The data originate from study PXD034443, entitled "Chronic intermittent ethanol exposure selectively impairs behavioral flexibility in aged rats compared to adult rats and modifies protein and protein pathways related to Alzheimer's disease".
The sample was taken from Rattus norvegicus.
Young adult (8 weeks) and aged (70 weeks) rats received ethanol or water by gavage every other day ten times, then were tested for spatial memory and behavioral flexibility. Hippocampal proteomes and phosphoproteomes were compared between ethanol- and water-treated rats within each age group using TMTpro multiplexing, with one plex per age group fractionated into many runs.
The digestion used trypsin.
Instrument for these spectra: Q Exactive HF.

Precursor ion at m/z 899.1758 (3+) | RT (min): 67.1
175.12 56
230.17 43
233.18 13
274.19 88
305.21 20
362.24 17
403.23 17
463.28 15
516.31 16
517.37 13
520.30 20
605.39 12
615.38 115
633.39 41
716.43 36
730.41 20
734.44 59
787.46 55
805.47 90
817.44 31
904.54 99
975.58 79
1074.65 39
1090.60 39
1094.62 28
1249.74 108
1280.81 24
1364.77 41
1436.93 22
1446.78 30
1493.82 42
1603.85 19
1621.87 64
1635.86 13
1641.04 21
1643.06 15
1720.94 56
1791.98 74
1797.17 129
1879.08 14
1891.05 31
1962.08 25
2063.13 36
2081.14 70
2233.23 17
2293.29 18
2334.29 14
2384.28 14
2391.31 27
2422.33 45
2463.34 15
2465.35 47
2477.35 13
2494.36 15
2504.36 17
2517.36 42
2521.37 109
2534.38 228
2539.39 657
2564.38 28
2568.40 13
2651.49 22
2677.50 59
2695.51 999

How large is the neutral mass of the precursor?
M = (m/z − 1.00728) × 3 = 2694.506 Da.

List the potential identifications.
(+304.21)-GTGLTAVAVQEDK(+304.21)SDVIEVR
Reliability: 0.99

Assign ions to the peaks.
175.12 y1
274.19 y2
305.21 intact tag
362.24 b1
403.23 y3
463.28 b2
516.31 y4
520.30 b3
605.39 a4
615.38 y5
633.39 b4
716.43 b5-H2O
730.41 y6
734.44 b5
787.46 b6-H2O
805.47 b6
817.44 y7
904.54 b7
975.58 b8
1074.65 b9
1090.60 b16++
1249.74 y8
1364.77 y9
1446.78 b12
1493.82 y10
1603.85 y11-H2O
1621.87 y11
1720.94 y12
1791.98 y13
1879.08 b13
1891.05 y14
1962.08 y15
2063.13 y16
2081.14 b15
2233.23 y18
2293.29 b17
2334.29 y19
2422.33 b18
2504.36 b19-NH3
2695.51 parent